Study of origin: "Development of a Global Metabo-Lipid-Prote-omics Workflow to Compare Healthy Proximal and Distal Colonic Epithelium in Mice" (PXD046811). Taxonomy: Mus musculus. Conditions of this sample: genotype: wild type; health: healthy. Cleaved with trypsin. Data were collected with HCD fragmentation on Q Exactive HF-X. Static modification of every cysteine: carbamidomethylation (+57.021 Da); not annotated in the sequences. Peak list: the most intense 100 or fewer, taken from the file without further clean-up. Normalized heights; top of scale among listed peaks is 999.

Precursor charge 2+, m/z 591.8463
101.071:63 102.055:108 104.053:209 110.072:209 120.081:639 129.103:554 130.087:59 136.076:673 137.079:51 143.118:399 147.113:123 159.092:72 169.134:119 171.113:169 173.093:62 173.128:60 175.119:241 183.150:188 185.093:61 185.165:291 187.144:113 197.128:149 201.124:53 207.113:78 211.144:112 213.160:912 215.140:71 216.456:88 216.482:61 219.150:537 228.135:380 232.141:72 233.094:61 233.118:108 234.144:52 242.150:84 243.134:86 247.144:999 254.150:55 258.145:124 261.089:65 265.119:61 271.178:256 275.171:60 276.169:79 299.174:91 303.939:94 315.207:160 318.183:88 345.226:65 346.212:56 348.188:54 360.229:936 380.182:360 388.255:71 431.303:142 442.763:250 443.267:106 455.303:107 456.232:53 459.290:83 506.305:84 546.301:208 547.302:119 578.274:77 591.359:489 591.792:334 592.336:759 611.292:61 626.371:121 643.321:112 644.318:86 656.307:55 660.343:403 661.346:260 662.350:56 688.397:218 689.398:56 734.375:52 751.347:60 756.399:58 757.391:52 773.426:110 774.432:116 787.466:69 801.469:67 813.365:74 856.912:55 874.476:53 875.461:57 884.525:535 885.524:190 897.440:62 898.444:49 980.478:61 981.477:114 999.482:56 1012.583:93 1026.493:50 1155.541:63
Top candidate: GLGAPVGALVGGSK
ID confidence: confident
Chemical formula: C52H91N15O16 | Calculated mass: 1181.6768 Da | Protein match: L-threonine aldolase (Tha1, Q6XPS7) | Protein positions: 243-256 | Organism: Mus musculus | Precursor neutral mass: 1181.678 Da | Order not fixed by the main ion series: G1-L2, G7-V10
Peak annotations: 147.113 -> y1 | 234.144 -> y2 | 348.188 -> y4 | 688.397 -> y8 | 787.466 -> y9 | 884.525 -> y10 | 442.763 -> y10^2 | 1012.583 -> y12 | 171.113 -> b2 | 228.135 -> b3 | 299.174 -> b4 | 129.103 -> y1-18 | 130.087 -> y1-17 | 143.118 -> a2 | 271.178 -> a4 | 443.267 -> y10^2 isotope | 689.398 -> y8 isotope | 885.524 -> y10 isotope
Likely co-fragmented peptide: FKIEESYTLNSNLGR [z=3] - 175.119 -> y1 | 232.141 -> y2 | 276.169 -> b2 | 345.226 -> y3 | 546.301 -> y5 | 660.343 -> y6 | 734.375 -> b6 | 773.426 -> y7 | 874.476 -> y8 | 897.440 -> b7